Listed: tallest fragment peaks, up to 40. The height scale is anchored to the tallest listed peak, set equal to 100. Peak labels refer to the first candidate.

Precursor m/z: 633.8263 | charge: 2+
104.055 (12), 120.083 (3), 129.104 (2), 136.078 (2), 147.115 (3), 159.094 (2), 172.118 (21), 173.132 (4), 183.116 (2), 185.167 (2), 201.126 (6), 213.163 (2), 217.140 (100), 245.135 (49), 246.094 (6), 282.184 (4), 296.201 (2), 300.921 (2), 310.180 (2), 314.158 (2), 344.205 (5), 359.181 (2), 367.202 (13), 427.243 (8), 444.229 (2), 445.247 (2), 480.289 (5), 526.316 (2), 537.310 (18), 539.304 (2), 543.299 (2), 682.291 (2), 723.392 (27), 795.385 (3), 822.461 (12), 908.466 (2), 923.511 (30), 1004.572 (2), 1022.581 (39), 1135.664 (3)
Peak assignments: y1 (147.115), y6 (682.291), y7 (795.385), y8 (908.466), b2 (246.094), b3 (359.181), y1-H2O (129.104), imm(M) (104.055)
Ranking:
1. MNIIIAMDSMK: very likely
Modifications: none | Error: +15.7 ppm | Explained intensity: 8% | Bond coverage: 5 of 10 | From protein: Glycerate 2-kinase (garK, A0A1D2L5K2) | Location: 1-11 | Organism: Brochothrix thermosphacta | Measured neutral mass: 1265.638 Da | Stretches of unproven order: M1-N2, A6-M10
Likely co-fragmented peptide: MIVTVWGLGYK/2 at m/z 633.86, with b2 (245.135), y2 (310.180), b3 (344.205), y3 (367.202), y4 (480.289), y5 (537.310), y6 (723.392), y7 (822.461), y8 (923.511), y9 (1022.581), y10 (1135.664)

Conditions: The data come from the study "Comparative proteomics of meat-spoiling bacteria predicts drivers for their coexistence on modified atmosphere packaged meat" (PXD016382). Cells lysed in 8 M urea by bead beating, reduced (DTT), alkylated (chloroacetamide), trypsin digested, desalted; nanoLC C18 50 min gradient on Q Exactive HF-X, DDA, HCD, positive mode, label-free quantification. Conditions of this sample: material: bacterial cells; medium: meat simulation medium; time: exponential growth phase. The digesting enzyme was trypsin. How were the spectra acquired? On Q Exactive HF-X, using HCD.